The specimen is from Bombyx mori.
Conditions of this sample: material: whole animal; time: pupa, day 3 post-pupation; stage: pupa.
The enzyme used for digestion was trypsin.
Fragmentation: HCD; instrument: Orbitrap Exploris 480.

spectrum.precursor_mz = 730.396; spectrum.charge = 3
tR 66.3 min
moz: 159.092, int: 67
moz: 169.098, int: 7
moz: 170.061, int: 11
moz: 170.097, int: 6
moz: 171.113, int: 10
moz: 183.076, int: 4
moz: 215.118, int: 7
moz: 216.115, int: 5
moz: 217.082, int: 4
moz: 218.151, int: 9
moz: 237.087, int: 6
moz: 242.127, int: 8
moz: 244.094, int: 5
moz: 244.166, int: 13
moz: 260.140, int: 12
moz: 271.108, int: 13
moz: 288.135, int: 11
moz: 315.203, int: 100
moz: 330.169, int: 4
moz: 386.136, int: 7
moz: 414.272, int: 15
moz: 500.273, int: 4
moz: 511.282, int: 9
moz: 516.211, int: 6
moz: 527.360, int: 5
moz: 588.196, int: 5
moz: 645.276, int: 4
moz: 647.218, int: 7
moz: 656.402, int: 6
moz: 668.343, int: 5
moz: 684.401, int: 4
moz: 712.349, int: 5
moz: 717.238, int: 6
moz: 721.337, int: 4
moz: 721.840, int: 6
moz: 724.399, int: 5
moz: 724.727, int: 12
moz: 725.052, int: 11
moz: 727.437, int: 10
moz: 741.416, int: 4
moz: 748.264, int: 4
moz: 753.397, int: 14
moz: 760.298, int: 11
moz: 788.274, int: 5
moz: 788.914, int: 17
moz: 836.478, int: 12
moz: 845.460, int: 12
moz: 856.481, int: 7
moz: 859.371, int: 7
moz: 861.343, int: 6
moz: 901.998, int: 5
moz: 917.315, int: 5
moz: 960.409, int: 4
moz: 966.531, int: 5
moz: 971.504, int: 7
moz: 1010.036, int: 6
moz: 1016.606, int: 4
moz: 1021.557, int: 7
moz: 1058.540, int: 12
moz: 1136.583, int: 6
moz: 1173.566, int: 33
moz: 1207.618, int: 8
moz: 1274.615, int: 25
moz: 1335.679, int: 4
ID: [Acetyl]-KSELLAGLQADGQPRPNQPK
Assignment confidence: more likely than not, 80%
Alternative assignments: K[Acetyl]SELLAGLQADGQPRPNQPK [less likely, 10%]
These differ only in where the modification sits.
From protein: Gasp (733010, Q1HPN5)
Residues: 233-252
Protein's organism: Bombyx mori
Precursor neutral mass: 2188.166 Da
Interpreted peaks for the leading candidate: 171.113 -> b1 | 242.127 -> b4-NH3(2+) | 244.094 -> internal ADG | 244.166 -> y2 | 330.169 -> internal SEL | 500.273 -> b4 | 511.282 -> y9(2+) | 656.402 -> a6 | 668.343 -> y12(2+) | 684.401 -> b6 | 724.399 -> prec-H2O(3+) | 724.727 -> prec-NH3(3+) | 741.416 -> b7 | 753.397 -> y14(2+) | 788.914 -> y15(2+) | 836.478 -> y7 | 845.460 -> y16(2+) | 901.998 -> y17(2+) | 1010.036 -> y19(2+) | 1021.557 -> y9 | 1136.583 -> y10 | 1207.618 -> y11 | 1335.679 -> y12